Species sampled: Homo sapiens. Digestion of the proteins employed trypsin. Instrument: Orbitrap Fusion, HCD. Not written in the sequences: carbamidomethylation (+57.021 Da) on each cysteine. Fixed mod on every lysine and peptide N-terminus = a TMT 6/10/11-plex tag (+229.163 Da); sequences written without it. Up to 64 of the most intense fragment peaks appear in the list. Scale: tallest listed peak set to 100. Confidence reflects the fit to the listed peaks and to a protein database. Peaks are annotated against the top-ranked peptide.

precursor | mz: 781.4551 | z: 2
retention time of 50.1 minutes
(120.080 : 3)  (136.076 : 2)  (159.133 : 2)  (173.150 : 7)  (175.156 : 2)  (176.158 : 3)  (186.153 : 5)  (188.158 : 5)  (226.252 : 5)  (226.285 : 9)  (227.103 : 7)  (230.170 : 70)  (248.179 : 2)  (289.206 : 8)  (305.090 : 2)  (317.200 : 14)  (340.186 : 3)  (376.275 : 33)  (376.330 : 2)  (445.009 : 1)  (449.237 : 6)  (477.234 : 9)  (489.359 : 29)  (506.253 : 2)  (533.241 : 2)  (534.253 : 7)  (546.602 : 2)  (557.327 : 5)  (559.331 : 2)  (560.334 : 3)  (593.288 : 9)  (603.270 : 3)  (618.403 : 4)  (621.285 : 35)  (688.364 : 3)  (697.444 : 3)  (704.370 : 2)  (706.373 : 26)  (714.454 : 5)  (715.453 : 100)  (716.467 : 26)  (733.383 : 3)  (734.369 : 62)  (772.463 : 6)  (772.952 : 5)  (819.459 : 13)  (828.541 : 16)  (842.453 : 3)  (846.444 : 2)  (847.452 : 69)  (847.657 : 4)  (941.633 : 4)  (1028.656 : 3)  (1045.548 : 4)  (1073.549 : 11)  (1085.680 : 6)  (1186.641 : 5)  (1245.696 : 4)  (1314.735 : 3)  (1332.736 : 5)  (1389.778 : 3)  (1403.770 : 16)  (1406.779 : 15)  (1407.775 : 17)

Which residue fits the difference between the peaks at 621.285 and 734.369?
A gap of 113.084 fits leucine or isoleucine (L/I), residue mass 113.084.

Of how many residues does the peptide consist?
Length: 10 residues.

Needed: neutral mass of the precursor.
In daltons, 1560.896, from (m/z − 1.00728) × 2.

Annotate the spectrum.
376.275 -> y1+, 489.359 -> y2+, 618.403 -> y3+, 715.453 -> y4+, 828.541 -> y5+, 941.633 -> y6+, 1028.656 -> y7+, 1085.680 -> y8+, 1245.696 -> y9+, 317.200 -> b1+, 477.234 -> b2+, 534.253 -> b3+, 621.285 -> b4+, 734.369 -> b5+, 847.452 -> b6+, 1073.549 -> b8+, 1186.641 -> b9+, 697.444 -> y4-H2O+, 603.270 -> b4-H2O+, 289.206 -> a1+, 449.237 -> a2+, 506.253 -> a3+, 593.288 -> a4+, 706.373 -> a5+, 819.459 -> a6+, 1045.548 -> a8+, 772.952 -> parent-NH3++, 227.103 -> internal PE, 305.090 -> internal CGS, 340.186 -> internal LPE, 230.170 -> tag ion

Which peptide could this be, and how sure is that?
SCGSLLPELK 0.99